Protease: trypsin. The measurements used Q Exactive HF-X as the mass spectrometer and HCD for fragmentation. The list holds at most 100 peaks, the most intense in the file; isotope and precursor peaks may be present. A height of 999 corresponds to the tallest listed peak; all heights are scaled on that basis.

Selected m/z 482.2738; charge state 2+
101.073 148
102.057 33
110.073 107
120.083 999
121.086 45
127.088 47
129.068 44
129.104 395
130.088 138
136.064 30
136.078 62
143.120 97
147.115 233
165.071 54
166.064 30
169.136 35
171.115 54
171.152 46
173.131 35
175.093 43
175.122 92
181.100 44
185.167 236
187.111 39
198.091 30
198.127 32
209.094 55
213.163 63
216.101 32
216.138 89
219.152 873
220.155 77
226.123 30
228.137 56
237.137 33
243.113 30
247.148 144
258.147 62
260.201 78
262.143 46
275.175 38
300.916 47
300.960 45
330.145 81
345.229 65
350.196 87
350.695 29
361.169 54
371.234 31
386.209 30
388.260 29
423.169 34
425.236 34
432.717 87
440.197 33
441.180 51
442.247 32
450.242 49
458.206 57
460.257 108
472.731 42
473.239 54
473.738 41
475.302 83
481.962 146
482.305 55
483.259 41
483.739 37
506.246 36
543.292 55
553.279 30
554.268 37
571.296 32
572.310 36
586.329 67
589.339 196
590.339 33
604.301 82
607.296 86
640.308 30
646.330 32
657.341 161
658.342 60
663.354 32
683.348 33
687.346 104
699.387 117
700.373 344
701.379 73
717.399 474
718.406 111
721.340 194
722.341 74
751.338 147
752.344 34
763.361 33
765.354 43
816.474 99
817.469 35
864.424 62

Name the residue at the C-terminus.
Lysine [K].

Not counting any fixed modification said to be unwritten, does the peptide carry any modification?
No, none to report.

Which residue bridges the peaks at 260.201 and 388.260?
The interval measures 128.059 and matches glutamine (Q), residue mass 128.059.

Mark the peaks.
147.12 y1 | 260.20 y2 | 388.26 y3 | 589.34 y5 | 717.40 y6 | 816.47 y7 | 247.15 b2 | 129.10 y1-18 | 130.09 y1-17 | 371.23 y3-17 | 572.31 y5-17 | 699.39 y6-18 | 700.37 y6-17 | 350.20 y6-18(2+) | 219.15 a2 | 198.09 internal SQ-18 | 216.10 internal SQ | 228.14 internal VQ | 243.11 internal QN | 330.15 internal QNS | 458.21 internal QNSQ | 101.07 Q immonium | 120.08 F immonium | 121.09 F immonium 13C | 220.16 a2 13C | 350.70 y6-18(2+) 13C | 590.34 y5 13C | 701.38 y6-17 13C | 718.41 y6 13C

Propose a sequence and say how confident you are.
FVQNSQIK (very strong)

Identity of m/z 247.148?
Peak m/z 247.148 -> b2: the first 2 residues (FV), charge 1+.